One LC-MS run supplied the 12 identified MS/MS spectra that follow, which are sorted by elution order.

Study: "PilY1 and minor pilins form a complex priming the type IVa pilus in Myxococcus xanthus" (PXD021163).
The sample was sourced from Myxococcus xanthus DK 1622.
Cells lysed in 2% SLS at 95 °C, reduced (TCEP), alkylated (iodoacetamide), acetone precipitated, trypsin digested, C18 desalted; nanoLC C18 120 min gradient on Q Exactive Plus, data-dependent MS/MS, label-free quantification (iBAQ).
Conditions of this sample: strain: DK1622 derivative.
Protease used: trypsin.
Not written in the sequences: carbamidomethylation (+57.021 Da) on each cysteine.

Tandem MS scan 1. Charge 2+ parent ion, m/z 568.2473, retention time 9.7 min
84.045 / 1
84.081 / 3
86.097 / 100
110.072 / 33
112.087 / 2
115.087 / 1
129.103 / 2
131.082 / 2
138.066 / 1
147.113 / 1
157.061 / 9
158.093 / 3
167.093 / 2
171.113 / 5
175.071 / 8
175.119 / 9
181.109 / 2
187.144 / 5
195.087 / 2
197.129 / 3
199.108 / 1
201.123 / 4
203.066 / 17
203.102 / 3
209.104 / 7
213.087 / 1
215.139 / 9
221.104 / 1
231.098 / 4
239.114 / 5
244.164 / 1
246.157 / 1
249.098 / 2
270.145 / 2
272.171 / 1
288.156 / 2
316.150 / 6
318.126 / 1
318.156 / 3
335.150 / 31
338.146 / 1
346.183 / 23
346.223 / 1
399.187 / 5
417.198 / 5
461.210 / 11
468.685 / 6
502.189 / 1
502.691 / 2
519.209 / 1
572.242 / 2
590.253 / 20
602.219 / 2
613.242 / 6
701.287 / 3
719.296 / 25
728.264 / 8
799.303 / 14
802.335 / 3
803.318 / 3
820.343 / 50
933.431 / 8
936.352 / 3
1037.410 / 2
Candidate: SDITEEDGNR
ID confidence: 0.99
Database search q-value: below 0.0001
Protein's organism: Myxococcus xanthus
Matched peaks: y1+ +R = 175.119, y3+ +GN = 346.183, y4+ +D = 461.210, y5+ +E = 590.253, y6+ +E = 719.296, y7+ +T = 820.343, y8+ +I = 933.431, b2+ +SD = 203.066, b3+ +I = 316.150, b4+ +T = 417.198, y1-NH3+ = 158.093, y5-H2O+ = 572.242, y6-H2O+ = 701.287, y7-H2O+ = 802.335, y7-NH3+ = 803.318, b4-H2O+ = 399.187, a2+ = 175.071, a3+ = 288.156, int(IT-CO) = 187.144, int(IT-H2O) = 197.129, int(TE-CO) = 203.102, int(TE-H2O) = 213.087, int(IT) = 215.139, int(TE) = 231.098, imm E-H2O = 84.045, imm L/I = 86.097, imm R-NH3 = 112.087

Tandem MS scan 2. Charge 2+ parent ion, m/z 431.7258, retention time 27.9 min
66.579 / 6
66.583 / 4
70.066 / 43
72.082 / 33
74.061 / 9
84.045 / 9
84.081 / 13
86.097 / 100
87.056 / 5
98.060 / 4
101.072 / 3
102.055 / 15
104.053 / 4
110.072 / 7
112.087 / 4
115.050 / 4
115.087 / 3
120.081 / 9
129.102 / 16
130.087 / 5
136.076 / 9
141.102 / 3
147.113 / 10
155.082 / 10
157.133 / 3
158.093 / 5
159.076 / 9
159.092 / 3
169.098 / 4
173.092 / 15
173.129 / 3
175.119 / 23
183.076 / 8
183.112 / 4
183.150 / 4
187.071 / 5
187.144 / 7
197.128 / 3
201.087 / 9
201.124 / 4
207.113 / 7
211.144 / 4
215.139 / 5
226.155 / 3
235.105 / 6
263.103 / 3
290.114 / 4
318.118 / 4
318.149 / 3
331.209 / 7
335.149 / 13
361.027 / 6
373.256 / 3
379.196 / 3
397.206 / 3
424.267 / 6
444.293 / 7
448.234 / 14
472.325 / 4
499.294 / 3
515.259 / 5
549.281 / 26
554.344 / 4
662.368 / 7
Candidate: EALTLCR
ID confidence: 0.99
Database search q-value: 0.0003
Protein's organism: Myxococcus xanthus
Matched peaks: y1+ +R = 175.119, y2+ +C = 335.149, y3+ +L = 448.234, y4+ +T = 549.281, y5+ +L = 662.368, b2+ +EA = 201.087, y1-NH3+ = 158.093, b2-H2O+ = 183.076, b4-H2O+ = 397.206, a1+ = 102.055, a2+ = 173.092, int(LT-CO) = 187.144, int(LT-H2O) = 197.128, int(LT) = 215.139, imm T = 74.061, imm E-H2O = 84.045, imm L/I = 86.097, imm R-NH3 = 112.087

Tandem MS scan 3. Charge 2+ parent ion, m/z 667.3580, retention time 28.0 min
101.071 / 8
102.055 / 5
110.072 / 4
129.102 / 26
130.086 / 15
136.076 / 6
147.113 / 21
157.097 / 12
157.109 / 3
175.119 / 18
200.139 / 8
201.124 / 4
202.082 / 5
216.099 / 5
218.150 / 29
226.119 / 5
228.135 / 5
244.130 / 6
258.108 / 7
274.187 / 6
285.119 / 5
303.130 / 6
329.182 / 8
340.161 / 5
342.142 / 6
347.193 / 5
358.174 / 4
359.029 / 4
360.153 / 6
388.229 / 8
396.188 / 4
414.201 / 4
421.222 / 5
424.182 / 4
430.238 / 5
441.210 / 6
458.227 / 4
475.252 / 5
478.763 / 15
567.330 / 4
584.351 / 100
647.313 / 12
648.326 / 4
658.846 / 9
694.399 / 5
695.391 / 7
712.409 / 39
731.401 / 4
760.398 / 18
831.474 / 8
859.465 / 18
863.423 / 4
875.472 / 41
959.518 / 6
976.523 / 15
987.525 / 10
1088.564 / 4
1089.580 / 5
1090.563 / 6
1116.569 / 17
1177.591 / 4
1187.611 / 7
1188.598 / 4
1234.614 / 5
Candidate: RYTPELVQEAK
ID confidence: 0.99
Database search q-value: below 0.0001
Protein's organism: Myxococcus xanthus
Matched peaks: y1+ +K = 147.113, y2+ +A = 218.150, y3+ +E = 347.193, y4+ +Q = 475.252, b3+ +RYT = 421.222, b5+ +PE = 647.313, b6+ +L = 760.398, b7+ +V = 859.465, b7++ = 430.238, b8+ +Q = 987.525, b9+ +E = 1116.569, b10+ +A = 1187.611, y1-H2O+ = 129.102, y1-NH3+ = 130.086, y2-H2O+ = 200.139, y2-NH3+ = 201.124, y3-H2O+ = 329.182, y4-NH3+ = 458.227, a7+ = 831.474, prec-NH3++ = 658.846, imm Q = 101.071, imm E = 102.055, imm Y = 136.076
Probably co-isolated: VGSNTYQPVNVR (2+), giving b2+ = 157.097, y1+ = 175.119, b3+ = 244.130, y2+ = 274.187, b4+ = 358.174, y3+ = 388.229, y5+ = 584.351, y6+ = 712.409, y7+ = 875.472, y8+ = 976.523, y9+ = 1090.563, y10+ = 1177.591, y11+ = 1234.614

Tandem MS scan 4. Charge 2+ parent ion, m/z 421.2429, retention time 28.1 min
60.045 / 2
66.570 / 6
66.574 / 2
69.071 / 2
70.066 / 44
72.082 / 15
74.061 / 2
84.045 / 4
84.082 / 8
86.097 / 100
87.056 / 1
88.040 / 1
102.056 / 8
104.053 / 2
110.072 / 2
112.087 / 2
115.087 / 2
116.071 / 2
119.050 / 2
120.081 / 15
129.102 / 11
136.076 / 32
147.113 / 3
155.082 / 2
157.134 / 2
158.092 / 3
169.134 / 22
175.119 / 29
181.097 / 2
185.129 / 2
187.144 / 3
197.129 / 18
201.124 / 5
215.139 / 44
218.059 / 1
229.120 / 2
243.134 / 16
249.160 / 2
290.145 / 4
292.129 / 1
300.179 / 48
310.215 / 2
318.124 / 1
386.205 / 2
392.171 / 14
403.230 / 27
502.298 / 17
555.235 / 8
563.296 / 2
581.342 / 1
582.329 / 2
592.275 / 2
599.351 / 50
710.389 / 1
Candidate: LEPVIDR
ID confidence: 0.95
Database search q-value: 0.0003
Protein's organism: Myxococcus xanthus
Matched peaks: y1+ +R = 175.119, y2+ +D = 290.145, y3+ +I = 403.230, y4+ +V = 502.298, y5+ +P = 599.351, y5++ = 300.179, b2+ +LE = 243.134, y1-NH3+ = 158.092, y3-NH3+ = 386.205, y5-H2O+ = 581.342, y5-NH3+ = 582.329, y6-H2O+ = 710.389, a2+ = 215.139, int(PV-CO) = 169.134, int(PV) = 197.129, int(ID-CO) = 201.124, int(ID) = 229.120, int(PVI) = 310.215, imm P = 70.066, imm V = 72.082, imm E-H2O = 84.045, imm L/I = 86.097, imm D = 88.040, imm E = 102.056, imm R-NH3 = 112.087

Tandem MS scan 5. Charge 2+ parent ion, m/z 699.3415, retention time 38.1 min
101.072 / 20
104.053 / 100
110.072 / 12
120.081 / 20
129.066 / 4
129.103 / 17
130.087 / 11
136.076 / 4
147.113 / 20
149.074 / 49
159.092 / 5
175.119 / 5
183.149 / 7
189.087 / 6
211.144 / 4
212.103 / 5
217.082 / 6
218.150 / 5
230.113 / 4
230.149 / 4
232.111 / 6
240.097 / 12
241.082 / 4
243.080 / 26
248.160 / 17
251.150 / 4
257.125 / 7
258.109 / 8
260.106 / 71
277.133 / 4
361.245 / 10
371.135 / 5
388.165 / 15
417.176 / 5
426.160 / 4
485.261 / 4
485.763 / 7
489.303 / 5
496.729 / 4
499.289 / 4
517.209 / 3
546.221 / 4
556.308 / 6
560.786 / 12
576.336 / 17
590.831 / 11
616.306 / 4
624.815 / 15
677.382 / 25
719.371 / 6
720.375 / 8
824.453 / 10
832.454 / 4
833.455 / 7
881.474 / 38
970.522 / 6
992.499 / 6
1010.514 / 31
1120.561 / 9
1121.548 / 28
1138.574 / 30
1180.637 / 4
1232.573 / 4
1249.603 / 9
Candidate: MQQEGFTSQLTK
ID confidence: 0.99
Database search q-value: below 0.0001
Protein's organism: Myxococcus xanthus
Matched peaks: y1+ +K = 147.113, y2+ +T = 248.160, y3+ +L = 361.245, y4+ +Q = 489.303, y5+ +S = 576.336, y6+ +T = 677.382, y7+ +F = 824.453, y8+ +G = 881.474, y9+ +E = 1010.514, y10+ +Q = 1138.574, b2+ +MQ = 260.106, b3+ +Q = 388.165, b4+ +E = 517.209, y1-H2O+ = 129.103, y1-NH3+ = 130.087, y2-H2O+ = 230.149, y9-H2O+ = 992.499, y10-H2O+ = 1120.561, y10-NH3+ = 1121.548, y10-H2O++ = 560.786, y11-NH3+ = 1249.603, y11-H2O++ = 624.815, b2-NH3+ = 243.080, b3-NH3+ = 371.135, a2+ = 232.111, int(TS) = 189.087, int(QE-CO) = 230.113, int(QE-H2O) = 240.097, int(QQ) = 257.125, int(QE) = 258.109, imm Q = 101.072, imm M = 104.053, imm F = 120.081
Probably co-isolated: SEPIHLYGPPSAK (2+), giving b2+ = 217.082, y2+ = 218.150, y5+ = 499.289, y6+ = 556.308, y7+ = 719.371, y8+ = 832.454

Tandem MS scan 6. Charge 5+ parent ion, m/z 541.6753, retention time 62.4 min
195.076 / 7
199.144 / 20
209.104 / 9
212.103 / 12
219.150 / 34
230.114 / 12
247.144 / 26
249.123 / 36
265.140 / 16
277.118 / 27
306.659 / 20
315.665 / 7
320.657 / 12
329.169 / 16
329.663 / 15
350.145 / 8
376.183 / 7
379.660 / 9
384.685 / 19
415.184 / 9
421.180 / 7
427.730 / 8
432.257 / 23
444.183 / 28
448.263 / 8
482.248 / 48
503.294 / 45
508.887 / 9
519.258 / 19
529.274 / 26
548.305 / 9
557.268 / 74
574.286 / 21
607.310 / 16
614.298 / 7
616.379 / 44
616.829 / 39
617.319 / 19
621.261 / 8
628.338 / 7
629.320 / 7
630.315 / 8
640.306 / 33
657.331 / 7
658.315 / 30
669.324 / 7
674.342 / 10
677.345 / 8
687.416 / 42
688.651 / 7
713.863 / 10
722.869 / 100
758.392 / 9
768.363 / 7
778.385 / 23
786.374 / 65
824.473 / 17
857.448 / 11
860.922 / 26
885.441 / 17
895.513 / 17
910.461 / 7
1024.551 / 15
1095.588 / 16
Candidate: DRDGLTQVVFEPDHAEAHALAGSLR
ID confidence: 0.99
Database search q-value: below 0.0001
Protein's organism: Myxococcus xanthus
Matched peaks: y4+ = 432.257, y5+ +A = 503.294, y6+ +L = 616.379, y7+ +A = 687.416, y8+ +H = 824.473, y9+ +A = 895.513, y9++ = 448.263, y10+ +E = 1024.551, y11+ +A = 1095.588, y11++ = 548.305, y12++ +H = 616.829, y13++ +D = 674.342, y14++ +P = 722.869, y14+++ = 482.248, y16++ +FE = 860.922, y16+++ = 574.286, y17++ +V = 910.461, y17+++ = 607.310, b4+ = 444.183, b5+ +L = 557.268, b6+ +T = 658.315, b6++ = 329.663, b7+ +Q = 786.374, b8+ +V = 885.441, y14-H2O++ = 713.863, y15-H2O++ = 778.385, b6-H2O+ = 640.306, b6-H2O++ = 320.657, b7-H2O+ = 768.363, b7-H2O++ = 384.685, a5+ = 529.274, a8+ = 857.448, int(VV) = 199.144, int(HA) = 209.104, int(TQ-H2O) = 212.103, int(VF-CO) = 219.150, int(TQ) = 230.114, int(VF) = 247.144, int(FE-CO) = 249.123, int(FE) = 277.118, int(PDH) = 350.145, int(PDHA) = 421.180, int(PDHAEA) = 621.261

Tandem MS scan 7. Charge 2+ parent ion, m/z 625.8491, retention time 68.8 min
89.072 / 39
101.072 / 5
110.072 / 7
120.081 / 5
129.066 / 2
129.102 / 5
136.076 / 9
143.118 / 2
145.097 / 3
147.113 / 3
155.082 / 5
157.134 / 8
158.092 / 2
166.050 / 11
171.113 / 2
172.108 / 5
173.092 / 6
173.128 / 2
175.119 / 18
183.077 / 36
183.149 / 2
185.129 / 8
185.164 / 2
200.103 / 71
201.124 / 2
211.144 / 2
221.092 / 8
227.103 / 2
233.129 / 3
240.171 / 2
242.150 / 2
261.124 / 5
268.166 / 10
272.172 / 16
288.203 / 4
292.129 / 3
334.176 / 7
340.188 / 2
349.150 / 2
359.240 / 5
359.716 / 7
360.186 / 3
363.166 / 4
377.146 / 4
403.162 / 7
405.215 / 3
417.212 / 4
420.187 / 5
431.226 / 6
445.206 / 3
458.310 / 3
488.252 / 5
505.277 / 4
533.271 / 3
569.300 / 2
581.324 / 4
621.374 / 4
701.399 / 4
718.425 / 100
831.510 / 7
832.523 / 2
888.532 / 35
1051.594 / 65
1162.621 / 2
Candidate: AQYGLPYVALR
ID confidence: 0.99
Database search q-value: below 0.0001
Protein's organism: Myxococcus xanthus
Matched peaks: y1+ +R = 175.119, y2+ +L = 288.203, y3+ +A = 359.240, y4+ +V = 458.310, y5+ +Y = 621.374, y6+ +P = 718.425, y6++ = 359.716, y7+ +L = 831.510, y8+ +G = 888.532, y9+ +Y = 1051.594, b2+ +AQ = 200.103, b3+ +Y = 363.166, b4+ +G = 420.187, b5+ +L = 533.271, y1-NH3+ = 158.092, y6-NH3+ = 701.399, y10-NH3+ = 1162.621, b2-NH3+ = 183.077, b4-NH3+ = 403.162, a2+ = 172.108, a5+ = 505.277, int(GL-CO) = 143.118, int(AL-CO) = 157.134, int(GL) = 171.113, int(LP-CO) = 183.149, int(AL) = 185.129, int(LP) = 211.144, int(YG) = 221.092, int(PY-CO) = 233.129, int(PY) = 261.124, int(GLP) = 268.166, int(QY) = 292.129, int(YGL) = 334.176, int(QYG) = 349.150, int(YGLP) = 431.226, imm Q = 101.072, imm Y = 136.076

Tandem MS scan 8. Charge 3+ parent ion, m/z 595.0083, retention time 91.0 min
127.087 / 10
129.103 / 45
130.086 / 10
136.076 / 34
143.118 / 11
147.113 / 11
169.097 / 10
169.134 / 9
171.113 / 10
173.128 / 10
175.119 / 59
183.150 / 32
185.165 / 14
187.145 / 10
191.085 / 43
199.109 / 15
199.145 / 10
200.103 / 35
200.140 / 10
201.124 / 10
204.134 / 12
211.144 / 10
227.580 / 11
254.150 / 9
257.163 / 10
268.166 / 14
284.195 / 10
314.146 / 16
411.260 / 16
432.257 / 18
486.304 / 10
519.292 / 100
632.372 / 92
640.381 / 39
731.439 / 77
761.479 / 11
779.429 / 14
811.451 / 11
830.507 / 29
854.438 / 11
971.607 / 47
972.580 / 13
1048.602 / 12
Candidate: AQNLIQADVVVISSAVR
ID confidence: 0.99
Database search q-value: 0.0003
Protein's organism: Myxococcus xanthus
Matched peaks: y1+ +R = 175.119, y4+ +SAV = 432.257, y5+ +S = 519.292, y6+ +I = 632.372, y7+ +V = 731.439, y8+ +V = 830.507, b2+ +AQ = 200.103, b3+ +N = 314.146, b8+ = 854.438, y2-NH3+ = 257.163, int(AV-CO) = 143.118, int(AV) = 171.113, int(IS-CO) = 173.128, int(VV) = 199.145, int(IS) = 201.124

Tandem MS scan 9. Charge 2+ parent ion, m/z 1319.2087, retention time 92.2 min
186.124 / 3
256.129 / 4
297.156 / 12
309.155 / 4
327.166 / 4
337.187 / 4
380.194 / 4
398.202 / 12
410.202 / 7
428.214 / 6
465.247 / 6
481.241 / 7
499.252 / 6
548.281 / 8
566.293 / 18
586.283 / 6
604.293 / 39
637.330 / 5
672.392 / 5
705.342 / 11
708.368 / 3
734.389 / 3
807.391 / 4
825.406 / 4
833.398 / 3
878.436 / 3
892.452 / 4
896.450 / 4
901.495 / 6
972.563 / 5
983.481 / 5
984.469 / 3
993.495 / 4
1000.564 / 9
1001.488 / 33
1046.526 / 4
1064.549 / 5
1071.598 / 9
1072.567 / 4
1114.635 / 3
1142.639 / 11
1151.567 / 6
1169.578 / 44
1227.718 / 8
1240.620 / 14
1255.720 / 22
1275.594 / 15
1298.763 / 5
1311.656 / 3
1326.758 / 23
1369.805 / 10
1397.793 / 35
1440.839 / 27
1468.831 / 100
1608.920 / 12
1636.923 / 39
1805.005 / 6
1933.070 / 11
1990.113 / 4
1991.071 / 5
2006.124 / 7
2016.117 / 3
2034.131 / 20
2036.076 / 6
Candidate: RMTGLLTQVAALAAAPAPAQTPASATAS
ID confidence: 0.90
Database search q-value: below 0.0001
Protein's organism: Myxococcus xanthus
Matched peaks: y7+ = 604.293, y8+ +T = 705.342, y9+ +Q = 833.398, y11+ +PA = 1001.488, y13+ +PA = 1169.578, y14+ +A = 1240.620, y15+ +A = 1311.656, b6+ = 672.392, b8+ +TQ = 901.495, b9+ +V = 1000.564, b10+ +A = 1071.598, b11+ +A = 1142.639, b12+ +L = 1255.720, b13+ +A = 1326.758, b14+ +A = 1397.793, b15+ +A = 1468.831, b17+ +PA = 1636.923, b19+ +PA = 1805.005, b20+ +Q = 1933.070, b21+ +T = 2034.131, y7-H2O+ = 586.283, y11-H2O+ = 983.481, y11-NH3+ = 984.469, y13-H2O+ = 1151.567, b21-H2O+ = 2016.117, a9+ = 972.563, a11+ = 1114.635, a12+ = 1227.718, a13+ = 1298.763, a14+ = 1369.805, a15+ = 1440.839, a17+ = 1608.920, a21+ = 2006.124, int(PAS) = 256.129, int(PAQ) = 297.156, int(QTP-H2O) = 309.155, int(QTP) = 327.166, int(APAP) = 337.187, int(PAQT) = 398.202, int(PASAT) = 428.214, int(PAPAQ) = 465.247, int(PASATA) = 499.252, int(PAPAQT) = 566.293

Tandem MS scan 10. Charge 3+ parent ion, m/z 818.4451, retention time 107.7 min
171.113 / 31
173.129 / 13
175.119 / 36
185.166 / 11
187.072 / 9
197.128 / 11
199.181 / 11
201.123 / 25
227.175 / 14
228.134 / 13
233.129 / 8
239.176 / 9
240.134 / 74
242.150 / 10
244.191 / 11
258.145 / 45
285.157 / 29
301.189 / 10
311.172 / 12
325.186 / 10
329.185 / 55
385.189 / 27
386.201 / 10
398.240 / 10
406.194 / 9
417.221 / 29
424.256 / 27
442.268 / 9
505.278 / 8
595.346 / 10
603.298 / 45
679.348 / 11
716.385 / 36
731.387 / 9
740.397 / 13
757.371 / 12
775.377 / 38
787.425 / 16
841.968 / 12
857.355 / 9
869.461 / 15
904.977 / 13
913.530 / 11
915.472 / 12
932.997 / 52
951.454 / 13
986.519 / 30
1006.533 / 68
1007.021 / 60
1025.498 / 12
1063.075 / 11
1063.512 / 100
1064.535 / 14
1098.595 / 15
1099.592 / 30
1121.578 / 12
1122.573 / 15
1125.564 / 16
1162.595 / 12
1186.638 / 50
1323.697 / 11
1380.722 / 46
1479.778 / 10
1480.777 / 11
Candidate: GTVALFGATGVVGHSIAQALWGQGR
ID confidence: 0.90
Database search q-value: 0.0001
Protein's organism: Myxococcus xanthus
Matched peaks: y1+ +R = 175.119, y4+ +GQG = 417.221, y5+ +W = 603.298, y6+ +L = 716.385, y7+ +A = 787.425, y8+ +Q = 915.472, y9+ +A = 986.519, y10+ +I = 1099.592, y11+ +S = 1186.638, y12+ +H = 1323.697, y13+ +G = 1380.722, y14+ +V = 1479.778, y14++ = 740.397, y19++ = 932.997, y20++ +F = 1006.533, y21++ +L = 1063.075, y22++ +A = 1098.595, b3+ +GTV = 258.145, b4+ +A = 329.185, b5+ +L = 442.268, b19++ = 869.461, y14-H2O++ = 731.387, b3-H2O+ = 240.134, b4-H2O+ = 311.172, b5-H2O+ = 424.256, a4+ = 301.189, int(VA) = 171.113, int(TV-CO) = 173.129, int(TV) = 201.123, y14+ isotope = 1480.777

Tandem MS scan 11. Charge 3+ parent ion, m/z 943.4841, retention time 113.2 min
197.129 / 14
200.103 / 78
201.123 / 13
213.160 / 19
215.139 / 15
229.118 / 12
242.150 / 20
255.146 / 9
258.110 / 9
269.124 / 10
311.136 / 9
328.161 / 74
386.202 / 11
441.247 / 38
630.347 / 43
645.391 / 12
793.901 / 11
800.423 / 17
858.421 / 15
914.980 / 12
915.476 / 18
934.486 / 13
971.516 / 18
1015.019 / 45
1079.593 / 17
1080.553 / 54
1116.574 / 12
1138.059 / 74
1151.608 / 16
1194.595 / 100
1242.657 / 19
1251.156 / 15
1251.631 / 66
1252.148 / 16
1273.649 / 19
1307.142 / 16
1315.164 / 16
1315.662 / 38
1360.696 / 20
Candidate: AQQLIDMSLLELCIREDLNETAPR
ID confidence: 0.90
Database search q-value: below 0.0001
Protein's organism: Myxococcus xanthus
Matched peaks: y7+ = 800.423, y13++ = 793.901, y14++ +E = 858.421, y15++ +L = 914.980, y16++ +L = 971.516, y18++ +MS = 1080.553, y19++ +D = 1138.059, y20++ +I = 1194.595, y21++ +L = 1251.156, y22++ +Q = 1315.164, b2+ +AQ = 200.103, b3+ +Q = 328.161, b4+ +L = 441.247, b11+ = 1242.657, b17++ = 1015.019, y2-NH3+ = 255.146, b3-NH3+ = 311.136, int(SL) = 201.123, int(ID) = 229.118, int(QL) = 242.150, y15++ isotope = 915.476, y22++ isotope = 1315.662

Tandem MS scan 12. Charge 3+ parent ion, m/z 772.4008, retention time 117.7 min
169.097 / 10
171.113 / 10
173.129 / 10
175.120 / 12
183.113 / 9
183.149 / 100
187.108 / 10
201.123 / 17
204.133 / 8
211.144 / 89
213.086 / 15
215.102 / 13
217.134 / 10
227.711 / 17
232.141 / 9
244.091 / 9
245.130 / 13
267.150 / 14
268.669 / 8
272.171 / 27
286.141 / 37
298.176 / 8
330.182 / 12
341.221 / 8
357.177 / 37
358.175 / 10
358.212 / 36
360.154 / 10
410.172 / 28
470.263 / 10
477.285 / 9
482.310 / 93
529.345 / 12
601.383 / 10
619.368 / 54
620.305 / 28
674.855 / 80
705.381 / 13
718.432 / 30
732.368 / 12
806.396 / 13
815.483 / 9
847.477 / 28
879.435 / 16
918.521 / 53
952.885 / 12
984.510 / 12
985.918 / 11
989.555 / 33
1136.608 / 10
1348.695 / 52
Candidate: LSFPLFFDPDFAAEVHPLPR
ID confidence: 0.99
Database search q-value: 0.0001
Protein's organism: Myxococcus xanthus
Matched peaks: y1+ +R = 175.120, y2+ +P = 272.171, y4+ +PL = 482.310, y5+ +H = 619.368, y6+ +V = 718.432, y7+ +E = 847.477, y8+ +A = 918.521, y9+ +A = 989.555, y10+ +F = 1136.608, y12+ +PD = 1348.695, y12++ = 674.855, y13++ +D = 732.368, y15++ +FF = 879.435, y17++ +PL = 984.510, b2+ +LS = 201.123, b2-H2O+ = 183.113, b3-H2O+ = 330.182, a2+ = 173.129, int(PL-CO) = 183.149, int(PL) = 211.144, int(DP) = 213.086, int(FP-CO) = 217.134, int(FP) = 245.130, int(FPL) = 358.212, int(FDP) = 360.154, int(FFD) = 410.172, int(PLFFD) = 620.305